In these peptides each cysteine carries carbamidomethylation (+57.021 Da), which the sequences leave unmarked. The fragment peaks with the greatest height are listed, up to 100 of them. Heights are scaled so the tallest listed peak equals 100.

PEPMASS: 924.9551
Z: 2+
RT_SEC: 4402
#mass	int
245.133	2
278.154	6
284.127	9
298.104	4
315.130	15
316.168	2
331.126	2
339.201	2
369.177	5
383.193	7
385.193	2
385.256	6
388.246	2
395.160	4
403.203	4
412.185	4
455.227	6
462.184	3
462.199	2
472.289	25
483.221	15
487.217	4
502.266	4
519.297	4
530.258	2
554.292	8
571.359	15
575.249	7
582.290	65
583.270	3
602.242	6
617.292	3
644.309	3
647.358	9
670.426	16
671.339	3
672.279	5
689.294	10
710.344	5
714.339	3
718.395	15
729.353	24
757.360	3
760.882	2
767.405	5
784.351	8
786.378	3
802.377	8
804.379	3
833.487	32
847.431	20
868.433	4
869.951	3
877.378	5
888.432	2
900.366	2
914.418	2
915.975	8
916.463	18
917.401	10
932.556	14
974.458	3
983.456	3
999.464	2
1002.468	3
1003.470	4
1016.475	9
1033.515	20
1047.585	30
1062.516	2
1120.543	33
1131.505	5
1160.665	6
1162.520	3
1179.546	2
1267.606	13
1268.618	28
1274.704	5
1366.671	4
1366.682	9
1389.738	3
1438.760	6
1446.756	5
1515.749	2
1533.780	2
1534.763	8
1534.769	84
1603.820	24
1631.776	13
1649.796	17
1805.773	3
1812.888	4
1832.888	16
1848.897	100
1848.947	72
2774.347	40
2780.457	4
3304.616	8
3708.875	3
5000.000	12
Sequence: AQDPAVFSWEAQQIMK
Est. probability: 99%
Molecular formula: C83H125N21O25S
Error: +4.3 ppm
Share of listed intensity explained: 47%
Bond coverage: 12 of 15
Neutral mass: 1847.896 Da
Matched peaks:
| m/z | ion |
|---|---|
| 278.154 | y2 |
| 298.104 | b3-NH3 |
| 315.130 | b3 |
| 383.193 | internal DPAV |
| 395.160 | b4-NH3 |
| 412.185 | b4 |
| 455.227 | a5 |
| 483.221 | b5 |
| 502.266 | y4-NH3 |
| 519.297 | y4 |
| 554.292 | a6 |
| 582.290 | b6 |
| 647.358 | y5 |
| 718.395 | y6 |
| 729.353 | b7 |
| 847.431 | y7 |
| 1002.468 | b9 |
| 1003.470 | b9 iso1 |
| 1016.475 | y8-NH3 |
| 1033.515 | y8 |
| 1120.543 | y9 |
| 1131.505 | b10 |
| 1267.606 | y10 |
| 1366.682 | y11 |
| 1534.769 | y13 |
| 1631.776 | y14-H2O |
| 1649.796 | y14 |
| 1848.897 | precursor |
Another precursor seems to contribute: LMASGDNIDVYVVSPIR [z=2] - b2 245.133, b3 316.168, y3 385.256, b4 403.203, y4 472.289, y5 571.359, b6 575.249, y6 670.426, b7 689.294, b8 802.377, y7 833.487, b9 917.401, y8 932.556, y9 1047.585, y10 1160.665, y11 1274.704, y12 1389.738, y13 1446.756

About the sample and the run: The sample was prepared from Adineta vaga. Experimental condition: material: whole animal soluble protein extract. Peptides were generated by digestion with trypsin. MS instrument: timsTOF Pro.